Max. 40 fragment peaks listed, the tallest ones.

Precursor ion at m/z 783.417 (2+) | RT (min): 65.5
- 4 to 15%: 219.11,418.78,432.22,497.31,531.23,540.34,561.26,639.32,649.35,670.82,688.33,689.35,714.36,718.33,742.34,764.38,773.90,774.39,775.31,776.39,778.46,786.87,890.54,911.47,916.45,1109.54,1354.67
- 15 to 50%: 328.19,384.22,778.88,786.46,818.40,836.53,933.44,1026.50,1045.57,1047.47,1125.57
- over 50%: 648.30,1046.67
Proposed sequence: LVDIVDFNGSFLAR
Confidence: 0.90
Calculated mass: 1564.8249 Da
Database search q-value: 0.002
Neutral mass: 1564.819 Da
Residues whose order the peaks leave open: L1-D3, F7-R14
Fragment matches:
- 328.19: b3
- 540.34: b5
- 911.47: y8
- 1026.50: y9
- 1125.57: y10

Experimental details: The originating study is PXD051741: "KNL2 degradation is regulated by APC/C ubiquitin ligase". The sample under study is from Arabidopsis thaliana. Sample conditions: extract: IgG bead affinity purification, in-gel tryptic digest. The proteins had been digested by trypsin. Mass spectrometer used: maXis.